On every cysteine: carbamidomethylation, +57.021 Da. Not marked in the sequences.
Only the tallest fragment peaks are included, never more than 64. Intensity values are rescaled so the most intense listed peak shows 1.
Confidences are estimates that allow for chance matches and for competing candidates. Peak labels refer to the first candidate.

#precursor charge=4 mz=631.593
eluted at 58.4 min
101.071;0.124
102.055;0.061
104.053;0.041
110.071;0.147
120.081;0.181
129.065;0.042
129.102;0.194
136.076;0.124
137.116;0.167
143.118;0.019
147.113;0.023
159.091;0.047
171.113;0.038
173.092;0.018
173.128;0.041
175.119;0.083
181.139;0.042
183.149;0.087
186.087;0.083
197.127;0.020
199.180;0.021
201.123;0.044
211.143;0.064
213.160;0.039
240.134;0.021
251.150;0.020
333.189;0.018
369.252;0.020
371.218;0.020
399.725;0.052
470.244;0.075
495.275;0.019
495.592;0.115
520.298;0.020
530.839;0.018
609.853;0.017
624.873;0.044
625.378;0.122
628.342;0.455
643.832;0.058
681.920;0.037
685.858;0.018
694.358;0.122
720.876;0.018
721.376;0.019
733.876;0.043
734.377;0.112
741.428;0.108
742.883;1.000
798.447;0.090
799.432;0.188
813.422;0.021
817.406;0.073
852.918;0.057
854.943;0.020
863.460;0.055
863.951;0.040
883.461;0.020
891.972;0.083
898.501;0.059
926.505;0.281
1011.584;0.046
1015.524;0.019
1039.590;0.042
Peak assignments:
  175.119 y1
  333.189 y3
  470.244 y4
  643.832 y11++
  694.358 y12++
  742.883 y13++
  495.592 y13+++
  799.432 y14++
  863.460 y15++
  891.972 y16++
  628.342 b6
  741.428 b7
  371.218 b7++
  798.447 b8
  399.725 b8++
  926.505 b9
  1039.590 b10
  520.298 b10++
  733.876 y13-H2O++
  734.377 y13-NH3++
  854.943 y15-NH3++
  883.461 y16-NH3++
  120.081 b2-NH3++
  143.118 internal-LG-CO
  171.113 internal-LG
  173.128 internal-LS-CO
  183.149 internal-LP-CO
  186.087 internal-GQ
  201.123 internal-LS
  211.143 internal-LP
  213.160 internal-VL
  101.071 Imm-Q
  102.055 Imm-E
  110.071 Imm-H
Proposed sequence: RVLSGDLGQLPTGIRDFVEHSAR [0.90]
Calculated mass: 2522.3354 Da | Matched intensity: 74% | Cleavages seen: 10 of 22 | Species: Homo sapiens | Observed mass: 2522.343 Da | Order not shown by the fragments: R1-D6, G13-E19, S21-A22

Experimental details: Species of origin: Homo sapiens. Recorded for this sample: strain: MCF-7; material: cell lysate; method: SILAC, Q Exactive; silac pair: MCF-7 vs MCF-7 control. Fragmentation = HCD.